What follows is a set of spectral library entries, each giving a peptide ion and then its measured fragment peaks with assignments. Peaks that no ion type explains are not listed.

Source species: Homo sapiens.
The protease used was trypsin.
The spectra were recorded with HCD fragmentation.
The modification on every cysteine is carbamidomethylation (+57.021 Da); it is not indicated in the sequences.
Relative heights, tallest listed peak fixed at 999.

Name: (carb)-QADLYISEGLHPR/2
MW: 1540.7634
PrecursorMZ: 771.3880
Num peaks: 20
136.075 339 immonium Y
172.071 514 b(1)
175.119 382 y(1)
201.122 169 IS internal
243.109 113 b(2)
272.171 404 y(2)
341.107 278 b(3)-NH3
358.134 693 b(3)
409.230 167 y(3)
471.218 487 b(4)
579.335 324 y(5)
634.282 125 b(5)
690.371 148 y(6)-H2O
708.372 190 y(6)
795.405 999 y(7)
908.490 745 y(8)
1071.553 709 y(9)
1184.649 183 y(10)
1299.673 226 y(11)
1370.706 224 y(12)
Match probability: 99%

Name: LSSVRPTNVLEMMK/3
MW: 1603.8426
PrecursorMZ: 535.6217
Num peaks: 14
104.053 236 immonium M
129.103 414 y(1)-H2O
130.087 282 y(1)-NH3
147.113 492 y(1)
173.129 486 a(2)
201.124 281 b(2)
261.127 99 y(2)-NH3
278.154 286 y(2)
409.194 210 y(3)
538.236 138 y(4)
651.322 137 y(5)
702.871 654 y(12)(2+)
737.879 99 y(13)-NH3(2+)
746.387 999 y(13)(2+)
Match probability: 99%

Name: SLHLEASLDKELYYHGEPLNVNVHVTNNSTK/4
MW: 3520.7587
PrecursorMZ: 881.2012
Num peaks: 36
110.072 640 immonium H
129.103 143 y(1)-H2O
147.113 114 y(1)
251.151 201 LH internal
320.173 283 b(3)-H2O
338.183 999 b(3)
450.732 329 y(8)(2+)
451.267 246 b(4)
580.311 284 b(5)
620.653 126 y(17)(3+)
651.349 198 b(6)
664.329 471 y(6)
763.398 374 y(7)
768.914 327 y(14)(2+)
770.716 112 b(20)(3+)
831.176 357 y(29)(4+)
831.421 675 y(29)(4+) M+1
831.672 759 y(29)(4+) M+2
861.945 283 y(16)(2+)
876.949 211 prec-NH3(4+)
877.197 312 prec-NH3(4+) M+1
877.446 250 prec-NH3(4+) M+2
900.456 687 y(8)
930.474 319 y(17)(2+)
966.498 149 b(9)
981.504 161 y(26)(3+)
993.489 198 b(17)(2+)
999.524 140 y(9)
1012.006 142 y(18)(2+)
1024.516 232 y(27)(3+)
1062.212 202 y(28)(3+)
1093.538 115 y(19)(2+)
1113.567 205 y(10)
1155.573 147 b(20)(2+)
1205.619 107 b(11)-H2O
1311.680 123 b(23)(2+)
Match probability: 99%

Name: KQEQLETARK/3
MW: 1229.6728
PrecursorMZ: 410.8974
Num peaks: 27
101.071 113 immonium Q
102.055 305 immonium E
129.102 283 y(1)-H2O
238.152 86 y(4)(2+)
240.098 108 QE-H2O internal
240.134 125 b(2)-NH3
257.160 95 b(2)
258.108 110 QE internal
286.187 61 y(2)-NH3
293.669 102 y(5)-H2O(2+)
329.193 63 TAR internal
368.192 95 b(3)-H2O
369.176 64 b(3)-NH3
374.250 243 y(3)
386.168 65 QEQ internal
386.203 143 b(3)
458.237 174 ETAR internal
475.298 999 y(4)
496.250 63 b(4)-H2O
497.235 384 b(4)-NH3
514.262 252 b(4)
543.284 64 y(9)-NH3(2+)
586.330 400 y(5)-H2O
604.340 724 y(5)
610.319 111 b(5)-NH3
627.345 143 b(5)
717.426 149 y(6)
Match probability: 99%